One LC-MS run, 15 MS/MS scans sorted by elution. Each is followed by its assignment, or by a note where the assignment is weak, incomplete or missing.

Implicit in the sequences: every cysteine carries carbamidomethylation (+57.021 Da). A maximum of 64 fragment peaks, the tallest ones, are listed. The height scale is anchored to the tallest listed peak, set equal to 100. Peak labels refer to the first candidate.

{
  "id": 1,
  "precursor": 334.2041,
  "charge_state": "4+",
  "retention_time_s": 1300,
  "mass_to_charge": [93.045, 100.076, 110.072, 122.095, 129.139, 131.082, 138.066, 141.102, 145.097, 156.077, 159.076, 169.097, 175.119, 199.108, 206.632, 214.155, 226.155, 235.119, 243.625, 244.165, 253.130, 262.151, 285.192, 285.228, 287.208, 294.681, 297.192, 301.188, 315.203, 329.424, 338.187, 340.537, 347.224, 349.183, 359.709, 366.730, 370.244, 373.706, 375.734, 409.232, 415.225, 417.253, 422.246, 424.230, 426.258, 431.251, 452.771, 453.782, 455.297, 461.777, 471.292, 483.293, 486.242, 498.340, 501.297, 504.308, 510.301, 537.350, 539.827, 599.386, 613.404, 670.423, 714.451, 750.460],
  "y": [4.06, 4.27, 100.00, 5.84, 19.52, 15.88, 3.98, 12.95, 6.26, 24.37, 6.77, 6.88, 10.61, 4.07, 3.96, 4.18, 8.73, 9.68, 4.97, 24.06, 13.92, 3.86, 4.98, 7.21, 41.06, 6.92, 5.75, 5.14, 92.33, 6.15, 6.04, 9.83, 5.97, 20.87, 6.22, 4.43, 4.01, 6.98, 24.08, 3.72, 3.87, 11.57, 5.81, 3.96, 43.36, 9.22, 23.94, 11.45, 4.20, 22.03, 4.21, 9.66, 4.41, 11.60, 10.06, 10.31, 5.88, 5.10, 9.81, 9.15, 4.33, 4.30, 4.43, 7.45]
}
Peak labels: 750.46: y7; 375.73: y7 2+; 426.26: y8 2+; 461.78: y9 2+; 366.73: y7-H2O 2+; 417.25: y8-H2O 2+; 452.77: y9-H2O 2+
First choice: LVAQATSGAKFLK (85%)

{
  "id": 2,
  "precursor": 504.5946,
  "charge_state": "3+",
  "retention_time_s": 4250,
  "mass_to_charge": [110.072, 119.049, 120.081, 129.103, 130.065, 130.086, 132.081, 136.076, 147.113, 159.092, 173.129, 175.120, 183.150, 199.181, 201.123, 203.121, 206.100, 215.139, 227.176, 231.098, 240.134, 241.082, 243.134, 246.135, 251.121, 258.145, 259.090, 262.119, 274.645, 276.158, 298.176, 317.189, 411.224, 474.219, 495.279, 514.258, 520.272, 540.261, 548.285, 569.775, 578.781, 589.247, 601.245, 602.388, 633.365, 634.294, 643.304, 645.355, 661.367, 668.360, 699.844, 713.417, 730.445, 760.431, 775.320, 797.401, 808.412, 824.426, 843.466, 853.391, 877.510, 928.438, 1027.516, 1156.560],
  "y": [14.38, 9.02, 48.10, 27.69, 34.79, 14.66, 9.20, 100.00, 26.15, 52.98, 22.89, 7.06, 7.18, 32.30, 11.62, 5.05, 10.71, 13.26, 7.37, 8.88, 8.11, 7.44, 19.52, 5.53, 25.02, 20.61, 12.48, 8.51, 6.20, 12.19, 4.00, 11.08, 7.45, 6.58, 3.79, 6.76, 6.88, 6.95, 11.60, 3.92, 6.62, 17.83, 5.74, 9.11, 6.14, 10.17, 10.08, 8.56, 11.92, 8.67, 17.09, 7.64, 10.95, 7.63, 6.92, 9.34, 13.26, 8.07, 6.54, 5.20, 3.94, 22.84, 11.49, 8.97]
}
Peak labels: 147.11: y1; 411.22: y3; 540.26: y4; 668.36: y5; 797.40: y6; 928.44: y7; 1027.52: y8; 514.26: y8 2+; 1156.56: y9; 578.78: y9 2+; 643.30: y10 2+; 699.84: y11 2+; 227.18: b2; 129.10: y1-H2O; 130.09: y1-NH3; 262.12: y4-NH3 2+; 569.78: y9-H2O 2+; 634.29: y10-H2O 2+; 199.18: a2; 136.08: immonium Y
First choice: ILEEVMEKETYK (99%)

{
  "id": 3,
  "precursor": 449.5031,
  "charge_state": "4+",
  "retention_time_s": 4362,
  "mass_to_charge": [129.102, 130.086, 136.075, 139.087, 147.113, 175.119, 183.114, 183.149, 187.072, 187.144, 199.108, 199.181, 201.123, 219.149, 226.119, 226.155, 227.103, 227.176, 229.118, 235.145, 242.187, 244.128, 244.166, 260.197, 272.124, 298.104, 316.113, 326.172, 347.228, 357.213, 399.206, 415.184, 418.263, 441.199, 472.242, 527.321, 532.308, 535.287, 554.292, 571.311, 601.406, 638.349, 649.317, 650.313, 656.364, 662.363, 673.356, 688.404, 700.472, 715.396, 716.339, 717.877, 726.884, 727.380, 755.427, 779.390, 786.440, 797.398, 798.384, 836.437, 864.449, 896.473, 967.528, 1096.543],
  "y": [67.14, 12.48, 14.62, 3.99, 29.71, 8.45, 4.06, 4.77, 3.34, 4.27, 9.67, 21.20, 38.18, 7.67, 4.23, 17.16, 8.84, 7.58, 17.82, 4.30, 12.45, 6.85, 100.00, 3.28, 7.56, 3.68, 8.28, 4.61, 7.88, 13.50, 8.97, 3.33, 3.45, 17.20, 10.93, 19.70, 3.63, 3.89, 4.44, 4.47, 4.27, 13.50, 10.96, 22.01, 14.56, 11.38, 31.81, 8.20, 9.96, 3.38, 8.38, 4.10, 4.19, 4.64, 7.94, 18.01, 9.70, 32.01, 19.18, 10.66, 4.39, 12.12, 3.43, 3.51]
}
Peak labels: 147.11: y1; 244.17: y2; 715.40: y6; 229.12: b2; 415.18: b4; 656.36: b6; 755.43: b7; 129.10: y1-H2O; 130.09: y1-NH3; 226.16: y2-H2O; 235.15: y4-H2O 2+; 638.35: b6-H2O; 201.12: a2; 298.10: internal-EGE-H2O; 316.11: internal-EGE; 326.17: internal-VPE; 357.21: internal-DIK; 441.20: internal-PEVD; 472.24: internal-DIKD
First choice: VEGEIKVPEVDIKDPK (90%)

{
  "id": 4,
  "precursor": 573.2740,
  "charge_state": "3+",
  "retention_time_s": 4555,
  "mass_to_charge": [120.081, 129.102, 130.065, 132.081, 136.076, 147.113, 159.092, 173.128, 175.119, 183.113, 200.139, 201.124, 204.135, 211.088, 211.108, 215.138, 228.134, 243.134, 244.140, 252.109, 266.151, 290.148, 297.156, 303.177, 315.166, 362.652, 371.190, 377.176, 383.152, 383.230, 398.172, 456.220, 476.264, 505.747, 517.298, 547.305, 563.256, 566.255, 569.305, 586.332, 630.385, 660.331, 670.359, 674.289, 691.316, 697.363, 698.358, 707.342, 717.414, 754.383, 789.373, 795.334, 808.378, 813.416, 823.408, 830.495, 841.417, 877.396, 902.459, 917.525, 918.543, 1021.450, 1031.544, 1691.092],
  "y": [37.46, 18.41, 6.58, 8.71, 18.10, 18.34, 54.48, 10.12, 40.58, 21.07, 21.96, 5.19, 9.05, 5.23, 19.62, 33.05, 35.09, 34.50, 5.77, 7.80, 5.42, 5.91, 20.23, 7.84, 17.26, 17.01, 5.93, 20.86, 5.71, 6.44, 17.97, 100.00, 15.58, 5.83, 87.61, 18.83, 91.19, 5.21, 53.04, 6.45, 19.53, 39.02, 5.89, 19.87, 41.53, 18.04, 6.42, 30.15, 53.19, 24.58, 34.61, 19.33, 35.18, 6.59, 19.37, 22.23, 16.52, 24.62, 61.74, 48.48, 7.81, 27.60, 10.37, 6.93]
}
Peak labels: 175.12: y1; 290.15: y2; 377.18: y3; 563.26: y4; 691.32: y5; 877.40: y6; 1021.45: y8; 244.14: b2; 456.22: b4; 569.31: b5; 697.36: b6; 754.38: b7; 841.42: b8; 674.29: y5-NH3; 566.26: y9-H2O 2+; 823.41: b8-H2O; 813.42: a8; 159.09: immonium W
First choice: RSPDLQGSWQWSDR (99%)

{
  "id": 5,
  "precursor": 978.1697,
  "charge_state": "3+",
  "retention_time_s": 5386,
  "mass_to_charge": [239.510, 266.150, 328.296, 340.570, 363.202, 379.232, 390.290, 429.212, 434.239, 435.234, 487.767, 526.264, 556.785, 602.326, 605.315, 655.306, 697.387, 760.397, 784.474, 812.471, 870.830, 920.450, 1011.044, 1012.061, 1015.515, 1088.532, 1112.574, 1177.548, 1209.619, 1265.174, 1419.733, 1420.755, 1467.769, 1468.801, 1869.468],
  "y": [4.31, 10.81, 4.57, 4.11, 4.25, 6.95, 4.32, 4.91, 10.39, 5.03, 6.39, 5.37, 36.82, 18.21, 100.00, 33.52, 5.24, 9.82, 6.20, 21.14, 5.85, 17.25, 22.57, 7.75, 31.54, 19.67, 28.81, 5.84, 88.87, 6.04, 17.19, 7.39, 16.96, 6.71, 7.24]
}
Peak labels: 760.40: y7; 1015.52: y10; 1112.57: y11; 556.79: y11 2+; 1209.62: y12; 605.32: y12 2+; 1419.73: y14; 1011.04: y21 2+; 1177.55: b11; 266.15: internal-PPA; 363.20: internal-PPPA; 379.23: internal-PAPL; 429.21: internal-PPAY; 434.24: internal-PPAPA; 526.26: internal-PPPAY; 655.31: internal-PPPAYE
First choice: EQPPPAYEPPAPAPAPLPPPSAPSVQSSR (90%)

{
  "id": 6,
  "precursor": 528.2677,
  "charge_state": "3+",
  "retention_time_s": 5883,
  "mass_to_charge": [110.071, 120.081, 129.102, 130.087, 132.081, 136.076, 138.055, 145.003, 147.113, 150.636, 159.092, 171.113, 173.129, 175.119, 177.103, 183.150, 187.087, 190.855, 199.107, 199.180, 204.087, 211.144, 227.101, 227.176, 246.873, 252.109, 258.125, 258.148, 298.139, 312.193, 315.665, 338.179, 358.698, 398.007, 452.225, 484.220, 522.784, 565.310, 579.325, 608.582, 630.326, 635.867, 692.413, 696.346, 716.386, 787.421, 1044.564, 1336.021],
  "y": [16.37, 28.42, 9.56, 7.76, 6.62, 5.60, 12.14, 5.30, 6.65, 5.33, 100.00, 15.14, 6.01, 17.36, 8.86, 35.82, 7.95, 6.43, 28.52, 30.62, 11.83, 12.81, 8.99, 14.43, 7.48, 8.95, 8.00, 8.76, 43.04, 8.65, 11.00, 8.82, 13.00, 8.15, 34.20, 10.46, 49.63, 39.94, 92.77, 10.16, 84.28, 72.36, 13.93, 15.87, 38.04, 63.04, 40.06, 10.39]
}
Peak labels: 147.11: y1; 630.33: y5; 315.67: y5 2+; 252.11: b2; 452.23: b4; 565.31: b5; 696.35: b6; 129.10: y1-H2O; 130.09: y1-NH3; 298.14: internal-PEA; 484.22: internal-AWPE; 110.07: immonium H; 159.09: immonium W
First choice: HNTVLMAWPEAWK (99%)
Probable co-eluting peptide: TPILLGSLAHQIYR, charge 3, m/z 527.98; its peaks: 175.12: y1; 199.11: b2; 312.19: b3; 579.33: y4; 716.39: y5; 787.42: y6; 1044.56: y9

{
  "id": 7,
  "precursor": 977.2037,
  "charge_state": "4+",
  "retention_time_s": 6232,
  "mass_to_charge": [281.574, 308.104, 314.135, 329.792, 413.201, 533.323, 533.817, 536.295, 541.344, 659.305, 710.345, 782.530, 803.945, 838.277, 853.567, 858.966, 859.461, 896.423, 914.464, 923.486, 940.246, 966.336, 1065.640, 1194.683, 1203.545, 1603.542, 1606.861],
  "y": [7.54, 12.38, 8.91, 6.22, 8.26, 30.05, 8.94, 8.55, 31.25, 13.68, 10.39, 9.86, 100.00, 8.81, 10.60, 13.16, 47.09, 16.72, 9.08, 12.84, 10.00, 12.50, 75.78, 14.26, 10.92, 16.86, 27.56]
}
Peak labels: 541.34: y5; 782.53: y7; 853.57: y8; 1065.64: y10; 533.32: y10 2+; 1194.68: y11; 1606.86: y15; 803.95: y15 2+; 536.30: y15 3+; 966.34: b9; 858.97: y16-H2O 2+; 859.46: y16-NH3 2+; 923.49: y17-NH3 2+; 314.14: internal-PDT; 413.20: internal-PDTV
First choice: YDEEGGGEEDQDYDLSQLQQPDTVEPDAIKPVGIR (60%)

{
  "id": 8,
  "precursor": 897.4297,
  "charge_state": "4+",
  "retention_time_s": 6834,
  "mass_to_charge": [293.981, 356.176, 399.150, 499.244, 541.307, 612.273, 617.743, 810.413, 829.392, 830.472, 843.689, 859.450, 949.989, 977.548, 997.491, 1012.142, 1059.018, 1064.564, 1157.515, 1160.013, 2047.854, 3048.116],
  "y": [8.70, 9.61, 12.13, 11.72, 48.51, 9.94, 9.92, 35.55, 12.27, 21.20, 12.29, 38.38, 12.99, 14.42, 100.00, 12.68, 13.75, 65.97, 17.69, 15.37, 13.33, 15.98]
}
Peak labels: 541.31: y5; 829.39: y7; 997.49: y9; 499.24: y9 2+; 1157.52: y10; 356.18: b3; 859.45: b14 2+; 399.15: internal-PDGE
First choice: AFHLFCLRPALYEVPDGEWQCPACQPPTAR (60%)

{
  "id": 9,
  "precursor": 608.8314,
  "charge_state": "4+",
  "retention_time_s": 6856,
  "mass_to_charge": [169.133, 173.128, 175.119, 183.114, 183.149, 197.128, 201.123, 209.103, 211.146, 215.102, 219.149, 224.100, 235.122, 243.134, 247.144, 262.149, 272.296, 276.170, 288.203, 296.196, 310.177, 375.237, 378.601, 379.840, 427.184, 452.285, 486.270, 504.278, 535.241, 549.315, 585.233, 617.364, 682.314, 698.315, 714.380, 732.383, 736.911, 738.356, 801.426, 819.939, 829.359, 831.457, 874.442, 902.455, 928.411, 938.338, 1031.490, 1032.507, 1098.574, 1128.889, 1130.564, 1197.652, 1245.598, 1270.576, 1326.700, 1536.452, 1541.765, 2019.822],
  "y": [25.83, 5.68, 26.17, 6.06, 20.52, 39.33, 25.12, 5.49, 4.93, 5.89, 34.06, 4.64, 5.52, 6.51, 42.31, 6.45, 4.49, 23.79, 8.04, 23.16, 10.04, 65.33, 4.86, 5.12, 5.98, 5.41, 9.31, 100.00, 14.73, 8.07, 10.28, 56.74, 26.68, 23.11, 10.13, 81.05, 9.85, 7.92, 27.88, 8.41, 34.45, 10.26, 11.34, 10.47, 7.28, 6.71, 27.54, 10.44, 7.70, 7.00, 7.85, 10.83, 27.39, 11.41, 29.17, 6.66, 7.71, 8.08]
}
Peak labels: 175.12: y1; 288.20: y2; 375.24: y3; 504.28: y4; 617.36: y5; 732.38: y6; 831.46: y7; 276.17: b2; 736.91: b13 2+; 801.43: b14 2+; 486.27: y4-H2O; 714.38: y6-H2O; 1098.57: y10-H2O; 1326.70: y12-H2O; 874.44: y15-NH3 2+; 169.13: internal-PV-CO; 173.13: internal-SI-CO; 183.11: internal-SI-H2O; 197.13: internal-PV; 201.12: internal-SI; 215.10: internal-VD; 243.13: internal-LE; 296.20: internal-PVV
First choice: FKPVVPWPHVEGVEVDLESIR (90%)

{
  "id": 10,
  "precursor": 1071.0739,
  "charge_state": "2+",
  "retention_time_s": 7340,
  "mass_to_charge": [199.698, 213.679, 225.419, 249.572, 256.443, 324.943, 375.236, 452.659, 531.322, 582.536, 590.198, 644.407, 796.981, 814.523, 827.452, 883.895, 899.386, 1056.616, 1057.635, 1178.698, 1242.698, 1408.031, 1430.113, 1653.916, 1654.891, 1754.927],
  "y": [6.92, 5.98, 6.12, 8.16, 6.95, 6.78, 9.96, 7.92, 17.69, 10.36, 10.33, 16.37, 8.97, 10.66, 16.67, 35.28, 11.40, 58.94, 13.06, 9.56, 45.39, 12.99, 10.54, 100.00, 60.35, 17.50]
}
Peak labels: 375.24: y3; 531.32: y5; 644.41: y6; 814.52: y8; 1056.62: y11; 1242.70: y12; 1653.92: y16; 827.45: y16 2+; 1754.93: y17
First choice: EASVTPSNLWGGQGLLGVSIR (90%)

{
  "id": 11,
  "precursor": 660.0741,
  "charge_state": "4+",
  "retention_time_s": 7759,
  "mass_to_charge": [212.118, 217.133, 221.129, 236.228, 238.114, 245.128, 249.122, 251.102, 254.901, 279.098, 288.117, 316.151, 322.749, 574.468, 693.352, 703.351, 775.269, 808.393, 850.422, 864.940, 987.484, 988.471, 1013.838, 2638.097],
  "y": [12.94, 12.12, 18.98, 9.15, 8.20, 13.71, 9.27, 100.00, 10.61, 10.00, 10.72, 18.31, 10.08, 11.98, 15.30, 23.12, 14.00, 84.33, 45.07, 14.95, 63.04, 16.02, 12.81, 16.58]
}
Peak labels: 703.35: y5; 850.42: y6; 987.48: y7; 693.35: y11 2+; 808.39: y13 2+; 864.94: y14 2+; 279.10: b2; 251.10: a2; 217.13: internal-PF-CO; 245.13: internal-PF; 288.12: internal-TEG; 316.15: internal-SDL
First choice: DYSDLAPFITEGLEVHFVEHYR (90%)

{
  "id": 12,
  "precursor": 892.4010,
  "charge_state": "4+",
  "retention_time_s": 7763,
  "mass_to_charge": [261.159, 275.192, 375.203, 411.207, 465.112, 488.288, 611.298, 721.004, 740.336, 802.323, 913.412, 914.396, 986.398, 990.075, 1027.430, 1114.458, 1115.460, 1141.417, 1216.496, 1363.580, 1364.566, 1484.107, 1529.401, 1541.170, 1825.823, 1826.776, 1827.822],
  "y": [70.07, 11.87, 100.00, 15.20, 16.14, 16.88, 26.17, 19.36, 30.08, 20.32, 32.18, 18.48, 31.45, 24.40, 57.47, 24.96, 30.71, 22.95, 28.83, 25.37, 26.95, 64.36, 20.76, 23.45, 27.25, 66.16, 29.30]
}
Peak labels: 611.30: y4; 740.34: y5; 986.40: y7; 1115.46: y8; 1216.50: y9; 1363.58: y10; 1825.82: y14; 913.41: y14 2+; 375.20: b3; 488.29: b4
First choice: VQFILGTEDDDEEHIPHDLFTEMDELCYR (90%)

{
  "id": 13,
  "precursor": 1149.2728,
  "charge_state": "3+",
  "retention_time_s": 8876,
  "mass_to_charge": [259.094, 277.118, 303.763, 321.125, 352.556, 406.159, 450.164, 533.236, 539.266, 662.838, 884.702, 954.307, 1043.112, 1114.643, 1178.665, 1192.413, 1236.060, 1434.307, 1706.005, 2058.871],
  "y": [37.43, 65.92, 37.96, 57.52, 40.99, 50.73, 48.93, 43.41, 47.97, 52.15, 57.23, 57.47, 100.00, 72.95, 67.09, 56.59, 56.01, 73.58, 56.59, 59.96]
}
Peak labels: 1043.11: y22 2+; 1178.67: y25 2+; 1434.31: y29 2+; 321.13: b2; 450.16: b3; 406.16: internal-FEE
First choice: [Acetyl]-MFEEPEWVEAAPAIVGLGAATAQVRPATAPPVK (60%)

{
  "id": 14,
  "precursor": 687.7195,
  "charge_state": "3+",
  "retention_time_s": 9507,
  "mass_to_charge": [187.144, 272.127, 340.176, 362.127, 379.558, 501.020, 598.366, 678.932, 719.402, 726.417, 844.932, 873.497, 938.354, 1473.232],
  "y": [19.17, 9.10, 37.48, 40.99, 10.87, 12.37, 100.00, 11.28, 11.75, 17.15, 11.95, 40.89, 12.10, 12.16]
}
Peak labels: 598.37: y5; 726.42: y6; 873.50: y7; 187.14: a2; 272.13: internal-EAA
First choice: TLEAALLLDTFFQPLNVR (60%)

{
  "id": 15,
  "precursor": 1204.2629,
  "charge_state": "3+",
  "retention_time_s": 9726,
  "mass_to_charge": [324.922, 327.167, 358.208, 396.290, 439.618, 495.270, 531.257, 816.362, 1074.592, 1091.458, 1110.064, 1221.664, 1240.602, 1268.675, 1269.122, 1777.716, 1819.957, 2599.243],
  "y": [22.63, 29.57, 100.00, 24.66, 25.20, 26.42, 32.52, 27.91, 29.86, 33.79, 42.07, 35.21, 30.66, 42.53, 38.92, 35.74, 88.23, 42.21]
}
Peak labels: 358.21: y4; 495.27: y5; 1221.66: y13; 1819.96: y19; 1110.06: y23 2+; 531.26: b5
First choice: SACVLVSDMLGSATGDVQPAMDAIASLAAAELHPGGK (60%)

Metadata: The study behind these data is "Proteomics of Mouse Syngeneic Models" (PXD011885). The sample under study is from Mus musculus. The sample: strain: LLCsr; tumor type: lung cancer; extract: membrane-enriched fraction. Enzymatic digestion was performed using trypsin. Acquisition details: instrument Q Exactive, fragmentation HCD.